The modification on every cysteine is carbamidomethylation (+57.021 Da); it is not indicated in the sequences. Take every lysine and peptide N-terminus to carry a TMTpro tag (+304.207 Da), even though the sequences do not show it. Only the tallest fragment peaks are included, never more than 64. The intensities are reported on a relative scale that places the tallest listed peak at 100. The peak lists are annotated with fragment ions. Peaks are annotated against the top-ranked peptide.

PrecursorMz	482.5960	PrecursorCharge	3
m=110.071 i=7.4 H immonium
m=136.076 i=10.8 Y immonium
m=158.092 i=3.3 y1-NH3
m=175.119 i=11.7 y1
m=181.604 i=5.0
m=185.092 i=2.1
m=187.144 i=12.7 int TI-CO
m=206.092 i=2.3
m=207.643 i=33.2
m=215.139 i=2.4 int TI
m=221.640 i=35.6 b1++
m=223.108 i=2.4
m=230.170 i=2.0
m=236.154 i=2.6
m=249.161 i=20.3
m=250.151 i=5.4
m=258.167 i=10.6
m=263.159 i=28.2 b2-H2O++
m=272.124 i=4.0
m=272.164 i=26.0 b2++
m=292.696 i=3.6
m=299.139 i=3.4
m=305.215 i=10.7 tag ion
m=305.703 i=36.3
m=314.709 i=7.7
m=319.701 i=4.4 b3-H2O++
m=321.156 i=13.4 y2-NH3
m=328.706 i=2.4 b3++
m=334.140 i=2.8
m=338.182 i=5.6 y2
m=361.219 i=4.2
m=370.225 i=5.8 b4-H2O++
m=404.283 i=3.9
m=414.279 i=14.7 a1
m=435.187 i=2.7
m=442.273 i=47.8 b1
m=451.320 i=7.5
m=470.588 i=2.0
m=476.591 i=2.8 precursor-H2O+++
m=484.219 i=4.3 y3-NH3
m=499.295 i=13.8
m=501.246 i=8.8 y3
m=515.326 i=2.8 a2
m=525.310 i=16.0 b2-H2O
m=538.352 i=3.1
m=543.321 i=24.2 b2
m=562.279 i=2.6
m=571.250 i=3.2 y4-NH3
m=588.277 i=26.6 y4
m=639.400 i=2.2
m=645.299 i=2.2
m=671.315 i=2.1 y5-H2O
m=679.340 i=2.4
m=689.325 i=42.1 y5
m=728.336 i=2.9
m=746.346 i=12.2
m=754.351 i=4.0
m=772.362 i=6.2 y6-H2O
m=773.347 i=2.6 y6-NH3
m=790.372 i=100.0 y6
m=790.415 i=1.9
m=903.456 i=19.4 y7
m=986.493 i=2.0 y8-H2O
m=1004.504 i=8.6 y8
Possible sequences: {"HTITTSYYR": "near certain"}
Modified residues: only the fixed ones
Monoisotopic mass: 1444.7635 Da
Explained intensity: 71%
Protein's organism: Mus musculus

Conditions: The material is from Mus musculus. Digestion protease: trypsin. These are HCD spectra acquired on Orbitrap Eclipse.